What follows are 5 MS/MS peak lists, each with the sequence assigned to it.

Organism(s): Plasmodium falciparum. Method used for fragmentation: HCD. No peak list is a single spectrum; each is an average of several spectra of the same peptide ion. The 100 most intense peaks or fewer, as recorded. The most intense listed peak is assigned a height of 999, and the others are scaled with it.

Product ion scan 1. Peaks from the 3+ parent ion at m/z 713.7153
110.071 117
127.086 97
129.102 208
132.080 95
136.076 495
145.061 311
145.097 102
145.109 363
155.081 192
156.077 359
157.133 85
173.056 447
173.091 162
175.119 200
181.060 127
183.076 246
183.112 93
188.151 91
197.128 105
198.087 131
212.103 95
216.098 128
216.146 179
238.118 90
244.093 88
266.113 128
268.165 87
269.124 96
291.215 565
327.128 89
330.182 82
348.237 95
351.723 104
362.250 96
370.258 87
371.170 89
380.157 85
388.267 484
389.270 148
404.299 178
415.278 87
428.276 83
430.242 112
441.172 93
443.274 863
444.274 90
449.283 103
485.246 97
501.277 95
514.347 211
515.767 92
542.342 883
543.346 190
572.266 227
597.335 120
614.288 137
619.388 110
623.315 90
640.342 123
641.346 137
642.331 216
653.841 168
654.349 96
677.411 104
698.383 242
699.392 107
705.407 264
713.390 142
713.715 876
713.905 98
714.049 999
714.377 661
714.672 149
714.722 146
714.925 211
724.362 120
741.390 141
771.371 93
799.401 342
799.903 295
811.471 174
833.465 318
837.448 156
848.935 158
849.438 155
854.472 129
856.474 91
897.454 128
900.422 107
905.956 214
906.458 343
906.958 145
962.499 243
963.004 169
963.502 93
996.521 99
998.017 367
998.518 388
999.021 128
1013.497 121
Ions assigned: 714.049 = precursor+++ isotope, 542.342 = b4+, 713.715 = precursor+++, 443.274 = b3+, 714.377 = precursor+++ 2nd isotope, 136.076 = imm. Y, 145.109 = cleaved tag, 906.458 = y15++ isotope, 799.401 = y13++, 833.465 = b6+, 799.903 = y13++ isotope, 705.407 = b5+, 962.499 = y16++, 642.331 = y6-NH3+, 905.956 = y15++, 514.347 = a4+, 175.119 = y1+, 543.346 = b4+ isotope, 216.146 = b1+, 963.004 = y16++ isotope, 653.841 = y11++, 848.935 = y14++, 849.438 = y14++ isotope, 714.722 = precursor+++ 3rd isotope, 906.958 = y15++ 2nd isotope, 641.346 = y6-H2O+, 1013.497 = y9-NH3+, 900.422 = y8-NH3+, 677.411 = a5+, 996.521 = b7+, 654.349 = y11++ isotope, 771.371 = y7-NH3+, 963.502 = y16++ 2nd isotope, 515.767 = y9++, 188.151 = a1+, 444.274 = b3+ isotope, 244.093 = EGG internal, 415.278 = a3+, 330.182 = y6++
Top candidate: (itraq4)-AINVYQYILEEGGRVDR
Estimated confidence: near certain, 99%
Next best: none

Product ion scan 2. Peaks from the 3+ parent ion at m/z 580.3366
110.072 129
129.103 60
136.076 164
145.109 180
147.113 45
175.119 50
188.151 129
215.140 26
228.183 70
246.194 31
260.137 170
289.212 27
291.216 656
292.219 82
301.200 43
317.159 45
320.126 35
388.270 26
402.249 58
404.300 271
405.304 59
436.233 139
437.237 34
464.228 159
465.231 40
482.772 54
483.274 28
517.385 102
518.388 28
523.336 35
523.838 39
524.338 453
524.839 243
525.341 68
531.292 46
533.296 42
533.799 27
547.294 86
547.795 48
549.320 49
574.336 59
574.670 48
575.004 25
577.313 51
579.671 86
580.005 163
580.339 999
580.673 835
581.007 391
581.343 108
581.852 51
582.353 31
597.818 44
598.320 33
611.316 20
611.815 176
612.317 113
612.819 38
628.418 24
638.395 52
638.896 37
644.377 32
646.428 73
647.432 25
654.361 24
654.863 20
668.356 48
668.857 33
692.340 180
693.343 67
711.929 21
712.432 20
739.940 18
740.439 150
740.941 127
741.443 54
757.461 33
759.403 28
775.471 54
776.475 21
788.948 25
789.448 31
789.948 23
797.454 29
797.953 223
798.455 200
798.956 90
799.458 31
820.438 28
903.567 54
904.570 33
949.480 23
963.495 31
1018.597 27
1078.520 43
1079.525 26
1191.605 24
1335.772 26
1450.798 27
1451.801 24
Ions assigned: 580.339 = precursor+++, 580.673 = precursor+++ isotope, 291.216 = y1+, 524.338 = y6++, 581.007 = precursor+++ 2nd isotope, 404.300 = y2+, 524.839 = y6++ isotope, 692.340 = b5+, 145.109 = cleaved tag, 611.815 = b8++, 260.137 = b1+, 464.228 = b3+, 740.439 = y10++, 436.233 = a3+, 740.941 = y10++ isotope, 612.317 = b8++ isotope, 581.343 = precursor+++ 3rd isotope, 517.385 = y3+, 547.294 = b7++, 292.219 = y1+ isotope, 646.428 = y4+, 525.341 = y6++ 2nd isotope, 693.343 = b5+ isotope, 574.336 = precursor-H2O+++, 405.304 = y2+ isotope, 402.249 = K(itraq4)E internal, 741.443 = y10++ 2nd isotope, 482.772 = b6++, 775.471 = y5+, 638.395 = y8++, 577.313 = b4+, 549.320 = a4+, 574.670 = precursor-H2O+++ isotope, 668.356 = b9++, 547.795 = b7++ isotope, 531.292 = K(itraq4)EE internal, 317.159 = b2+, 465.231 = b3+ isotope, 612.819 = b8++ 2nd isotope, 638.896 = y8++ isotope, 437.237 = a3+ isotope, 668.857 = b9++ isotope, 757.461 = y5-H2O+, 644.377 = K(itraq4)EEI internal, 483.274 = b6++ isotope, 518.388 = y3+ isotope, 575.004 = precursor-H2O+++ 2nd isotope, 647.432 = y4+ isotope, 628.418 = y4-H2O+, 776.475 = y5+ isotope, 711.929 = y9++, 712.432 = y9++ isotope
Top candidate: (itraq4)-DGFIDK(itraq4)EEIIK(itraq4)
Estimated confidence: near certain, 99%
Next best: none

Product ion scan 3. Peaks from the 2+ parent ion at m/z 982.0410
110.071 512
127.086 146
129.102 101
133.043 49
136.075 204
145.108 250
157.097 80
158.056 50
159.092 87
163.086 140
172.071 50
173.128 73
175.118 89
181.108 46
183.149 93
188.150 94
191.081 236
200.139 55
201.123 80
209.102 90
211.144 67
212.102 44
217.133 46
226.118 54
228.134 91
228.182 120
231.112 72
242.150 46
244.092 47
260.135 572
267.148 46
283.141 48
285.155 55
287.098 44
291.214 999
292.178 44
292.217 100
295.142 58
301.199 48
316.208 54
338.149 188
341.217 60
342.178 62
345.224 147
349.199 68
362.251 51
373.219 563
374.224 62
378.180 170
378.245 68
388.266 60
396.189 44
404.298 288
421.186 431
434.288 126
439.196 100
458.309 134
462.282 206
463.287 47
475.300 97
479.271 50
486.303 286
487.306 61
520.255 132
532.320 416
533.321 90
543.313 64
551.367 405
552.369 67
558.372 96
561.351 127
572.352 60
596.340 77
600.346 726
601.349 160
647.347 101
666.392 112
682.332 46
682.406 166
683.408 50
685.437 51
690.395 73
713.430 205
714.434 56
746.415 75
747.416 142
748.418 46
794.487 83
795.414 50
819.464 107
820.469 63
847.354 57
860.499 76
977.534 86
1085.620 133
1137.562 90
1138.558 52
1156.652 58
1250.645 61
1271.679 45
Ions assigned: 291.214 = y1+, 600.346 = b4+, 260.135 = b1+, 373.219 = b2+, 110.071 = imm. H, 551.367 = y3+, 404.298 = y2+, 486.303 = b3+, 145.108 = cleaved tag, 713.430 = b5+, 682.406 = y4+, 601.349 = b4+ isotope, 345.224 = a2+, 458.309 = a3+, 819.464 = y5+, 292.217 = y1+ isotope, 228.134 = IN internal, 1137.562 = y8+, 977.534 = y7+, 552.369 = y3+ isotope, 820.469 = y5+ isotope, 374.224 = b2+ isotope, 487.306 = b3+ isotope, 1250.645 = y9+, 572.352 = a4+, 341.217 = LIN internal, 714.434 = b5+ isotope, 200.139 = IN-CO internal, 1138.558 = y8+ isotope, 685.437 = a5+, 683.408 = y4+ isotope, 133.043 = imm. C(cam)
Top candidate: (itraq4)-DLINILC(cam)GTHMFLK(itraq4)
Estimated confidence: near certain, 99%
Next best: none

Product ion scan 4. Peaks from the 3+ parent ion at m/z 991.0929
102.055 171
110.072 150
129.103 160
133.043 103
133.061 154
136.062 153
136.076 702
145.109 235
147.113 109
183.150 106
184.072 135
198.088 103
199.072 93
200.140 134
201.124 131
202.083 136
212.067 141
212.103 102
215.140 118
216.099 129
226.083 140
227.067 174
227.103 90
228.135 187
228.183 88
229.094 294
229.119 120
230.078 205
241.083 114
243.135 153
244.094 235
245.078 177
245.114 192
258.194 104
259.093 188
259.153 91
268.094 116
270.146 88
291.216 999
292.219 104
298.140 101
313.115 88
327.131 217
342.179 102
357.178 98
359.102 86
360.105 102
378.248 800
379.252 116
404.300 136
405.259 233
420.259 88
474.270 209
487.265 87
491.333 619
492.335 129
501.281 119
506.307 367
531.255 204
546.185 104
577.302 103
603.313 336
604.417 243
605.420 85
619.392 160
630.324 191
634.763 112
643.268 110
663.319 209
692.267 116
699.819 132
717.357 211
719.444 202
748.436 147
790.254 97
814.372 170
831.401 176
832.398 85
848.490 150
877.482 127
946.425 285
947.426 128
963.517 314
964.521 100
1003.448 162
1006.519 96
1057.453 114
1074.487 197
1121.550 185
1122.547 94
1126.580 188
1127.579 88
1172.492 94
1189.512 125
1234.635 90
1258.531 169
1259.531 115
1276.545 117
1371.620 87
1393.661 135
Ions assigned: 291.216 = y1+, 378.248 = y2+, 136.076 = imm. Y, 491.333 = y3+, 603.313 = b4+, 963.517 = y7+, 946.425 = b7+, 604.417 = y4+, 145.109 = cleaved tag, 244.094 = DGA internal, 717.357 = b5+, 474.270 = b3+, 719.444 = y5+, 1074.487 = b9+, 1126.580 = y8+, 831.401 = b6+, 102.055 = imm. E, 814.372 = b6-NH3+, 1258.531 = b11-H2O+, 1003.448 = b8+, 848.490 = y6+, 492.335 = y3+ isotope, 947.426 = b7+ isotope, 1189.512 = b10+, 1276.545 = b11+, 379.252 = y2+ isotope, 1259.531 = b11-H2O+ isotope, 1057.453 = b9-NH3+, 292.219 = y1+ isotope, 133.043 = imm. C(cam), 360.105 = DED internal, 964.521 = y7+ isotope, 357.178 = LEN internal, 1172.492 = b10-NH3+, 1127.579 = y8+ isotope, 1371.620 = b12-H2O+, 832.398 = b6+ isotope, 605.420 = y4+ isotope
Top candidate: (itraq4)-ESLENNDGADSIC(cam)S(ph)EYDEDILSK(itraq4)
Estimated confidence: very likely, 85%
Next best: (itraq4)-ESLENNDGADS(ph)IC(cam)SEYDEDILSK(itraq4) - long shot, 10%

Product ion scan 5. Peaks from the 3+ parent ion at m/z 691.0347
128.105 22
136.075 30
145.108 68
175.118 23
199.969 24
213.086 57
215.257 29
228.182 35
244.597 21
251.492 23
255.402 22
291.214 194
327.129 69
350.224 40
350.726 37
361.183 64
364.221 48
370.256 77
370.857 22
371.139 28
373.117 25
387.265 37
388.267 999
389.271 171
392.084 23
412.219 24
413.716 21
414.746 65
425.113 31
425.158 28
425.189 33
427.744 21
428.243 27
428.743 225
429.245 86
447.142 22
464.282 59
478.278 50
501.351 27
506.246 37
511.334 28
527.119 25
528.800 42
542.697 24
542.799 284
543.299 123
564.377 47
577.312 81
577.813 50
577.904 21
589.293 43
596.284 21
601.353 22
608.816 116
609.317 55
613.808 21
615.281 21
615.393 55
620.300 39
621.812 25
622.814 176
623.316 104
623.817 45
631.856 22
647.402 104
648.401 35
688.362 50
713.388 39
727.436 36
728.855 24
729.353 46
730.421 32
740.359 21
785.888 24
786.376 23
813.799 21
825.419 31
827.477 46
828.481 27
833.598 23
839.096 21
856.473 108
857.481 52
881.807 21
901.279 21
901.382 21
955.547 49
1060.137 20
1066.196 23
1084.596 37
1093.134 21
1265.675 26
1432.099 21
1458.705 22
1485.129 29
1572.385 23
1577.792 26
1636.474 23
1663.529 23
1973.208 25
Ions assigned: 388.267 = y2+, 542.799 = b6++, 428.743 = b4++, 291.214 = y1+, 622.814 = b7++, 389.271 = y2+ isotope, 543.299 = b6++ isotope, 856.473 = b4+, 623.316 = b7++ isotope, 429.245 = b4++ isotope, 370.256 = y2-H2O+, 327.129 = PDN internal, 145.108 = cleaved tag, 213.086 = PD internal, 615.393 = y4+, 857.481 = b4+ isotope, 478.278 = b5++, 955.547 = b5+, 364.221 = b3++, 564.377 = b2+, 827.477 = y6+, 623.817 = b7++ 2nd isotope, 713.388 = y5-NH3+, 1084.596 = b6+, 727.436 = b3+, 730.421 = y5+, 136.075 = imm. Y, 828.481 = a4+, 501.351 = y3+, 373.117 = C(cam)PD internal, 728.855 = b9++, 613.808 = b7-H2O++
Top candidate: (itraq4)-FK(itraq4)YEVEC(cam)PDNIPK(itraq4)
Estimated confidence: near certain, 99%
Next best: none